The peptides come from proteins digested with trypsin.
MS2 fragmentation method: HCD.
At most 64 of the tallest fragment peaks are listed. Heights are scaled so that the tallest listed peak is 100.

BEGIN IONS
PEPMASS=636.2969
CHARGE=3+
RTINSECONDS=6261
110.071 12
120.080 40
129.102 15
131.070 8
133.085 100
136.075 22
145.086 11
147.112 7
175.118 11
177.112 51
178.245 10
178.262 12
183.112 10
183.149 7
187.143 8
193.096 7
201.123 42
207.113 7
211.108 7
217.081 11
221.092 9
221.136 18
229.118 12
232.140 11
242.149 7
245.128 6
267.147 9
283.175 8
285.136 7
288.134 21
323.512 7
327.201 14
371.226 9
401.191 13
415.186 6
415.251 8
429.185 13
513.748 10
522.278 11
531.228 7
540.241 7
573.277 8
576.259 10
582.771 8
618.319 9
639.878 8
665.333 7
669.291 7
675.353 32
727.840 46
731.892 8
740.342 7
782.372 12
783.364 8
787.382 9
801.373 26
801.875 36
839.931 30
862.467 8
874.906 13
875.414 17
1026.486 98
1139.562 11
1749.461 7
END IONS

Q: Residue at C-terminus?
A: Arginine (R).

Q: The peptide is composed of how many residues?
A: Its length is 16 residues.

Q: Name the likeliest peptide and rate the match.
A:
1. GTFFGSFHPFIEYSDR	secure

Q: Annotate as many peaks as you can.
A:
y1 175.118
y4 540.241
y5 669.291
y6 782.372
y8 1026.486
y8^2+ 513.748
y12^2+ 727.840
y13^2+ 801.373
y14^2+ 874.906
y9-H2O^2+ 573.277
b3-H2O 288.134
imm(H) 110.071
imm(F) 120.080
imm(Y) 136.075
y13^2+ isotope 801.875
y14^2+ isotope 875.414

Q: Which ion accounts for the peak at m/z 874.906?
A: m/z 874.906 is due to y14^2+, that is, the last 14 residues (FFGSFHPFIEYSDR), charge 2+.

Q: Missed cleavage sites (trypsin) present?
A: There are none.

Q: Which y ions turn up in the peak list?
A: y1, y4, y5, y6, y8, y12, y13 and y14.

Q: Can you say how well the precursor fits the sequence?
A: +0.1 ppm, based on a calculated m/z of 636.2968.